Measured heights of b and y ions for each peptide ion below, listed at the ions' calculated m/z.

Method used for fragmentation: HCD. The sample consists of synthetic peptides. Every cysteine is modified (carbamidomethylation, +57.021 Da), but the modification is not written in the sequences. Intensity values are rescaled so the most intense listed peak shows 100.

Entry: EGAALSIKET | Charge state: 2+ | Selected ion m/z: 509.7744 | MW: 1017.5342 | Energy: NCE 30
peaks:
    '120.07','29' y1
    '187.07','23' b2
    '249.11','5' y2
    '258.11','33' b3
    '329.15','18' b4
    '345.71','6' y6++
    '377.20','67' y3
    '381.22','2' y7++
    '442.23','5' b5
    '490.29','23' y4
    '529.26','2' b6
    '577.32','100' y5
    '690.40','47' y6
    '761.44','23' y7
    '770.44','3' b8
    '832.48','6' y8
    '889.50','5' y9
    '899.48','6' b9

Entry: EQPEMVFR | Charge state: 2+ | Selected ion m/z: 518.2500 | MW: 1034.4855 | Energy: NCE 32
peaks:
    '175.12','5' y1
    '258.11','9' b2
    '322.19','7' y2
    '389.70','37' y6++
    '421.26','7' y3
    '552.30','24' y4
    '681.34','16' y5
    '778.39','100' y6

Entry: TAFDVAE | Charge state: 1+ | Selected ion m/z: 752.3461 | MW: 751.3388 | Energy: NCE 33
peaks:
    '148.06','8' y1
    '173.09','76' b2
    '219.10','20' y2
    '318.17','5' y3
    '320.16','20' b3
    '435.19','100' b4
    '534.26','18' b5
    '580.26','3' y5
    '605.29','3' b6